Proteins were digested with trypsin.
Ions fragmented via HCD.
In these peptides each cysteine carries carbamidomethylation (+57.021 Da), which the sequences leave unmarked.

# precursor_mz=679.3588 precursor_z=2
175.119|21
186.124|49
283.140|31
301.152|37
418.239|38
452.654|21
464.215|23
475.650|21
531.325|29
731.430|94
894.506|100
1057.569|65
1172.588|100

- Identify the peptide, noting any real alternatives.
  GKDYYSILGVSR
Probability correct: 99%

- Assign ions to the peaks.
  175.119 is y1; 418.239 is y4; 531.325 is y5; 894.506 is y8; 1057.569 is y9; 1172.588 is y10; 186.124 is b2; 301.152 is b3; 464.215 is b4; 283.140 is b3-H2O

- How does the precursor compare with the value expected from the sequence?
  We calculate m/z 679.3592, so the error is -0.5 ppm.

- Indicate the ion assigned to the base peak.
  m/z 894.506: y8, the last 8 residues (YSILGVSR), charge 1+.

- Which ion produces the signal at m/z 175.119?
  The annotation at m/z 175.119 is y1, which stands for the last residue (R), charge 1+.